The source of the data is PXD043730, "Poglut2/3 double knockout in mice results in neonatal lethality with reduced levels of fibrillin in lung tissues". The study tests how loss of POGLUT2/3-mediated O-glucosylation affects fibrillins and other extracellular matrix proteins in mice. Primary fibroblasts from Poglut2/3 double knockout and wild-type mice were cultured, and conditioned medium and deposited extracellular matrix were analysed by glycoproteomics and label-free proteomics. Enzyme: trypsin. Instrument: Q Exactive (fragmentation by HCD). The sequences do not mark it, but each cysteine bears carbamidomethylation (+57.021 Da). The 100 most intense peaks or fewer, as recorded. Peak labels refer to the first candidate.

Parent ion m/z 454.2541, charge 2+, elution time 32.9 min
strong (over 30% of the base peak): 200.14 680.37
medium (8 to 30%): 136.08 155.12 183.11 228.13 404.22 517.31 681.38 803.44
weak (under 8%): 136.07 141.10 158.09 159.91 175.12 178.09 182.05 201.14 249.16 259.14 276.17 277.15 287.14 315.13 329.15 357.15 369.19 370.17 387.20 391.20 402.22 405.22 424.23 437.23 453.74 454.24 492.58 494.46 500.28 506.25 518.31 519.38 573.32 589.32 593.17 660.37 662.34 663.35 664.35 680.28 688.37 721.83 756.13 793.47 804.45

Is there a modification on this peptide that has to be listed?
Nope.

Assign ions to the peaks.
y1 +R = 175.12 | y2 +T = 276.17 | y3 +Q = 404.22 | y4 +I = 517.31 | y5 +Y = 680.37 | b2 +NI = 228.13 | b3 +Y = 391.20 | y1-NH3 = 158.09 | y2-NH3 = 259.14 | y3-NH3 = 387.20 | y4-NH3 = 500.28 | y5-NH3 = 663.35 | a2 = 200.14 | internal-IY-CO = 249.16 | internal-IY = 277.15 | immonium Y = 136.08 | a2 iso1 = 201.14 | y4 iso1 = 518.31 | y5-NH3 iso1 = 664.35 | y5 iso1 = 681.38

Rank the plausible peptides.
NIYIQTR
Match probability: 99%

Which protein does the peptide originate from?
ADAMTS-like protein 1 (Adamtsl1, Q8BLI0), residues 843 to 849.

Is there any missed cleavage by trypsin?
Count: 0.

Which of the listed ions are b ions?
b2 and b3.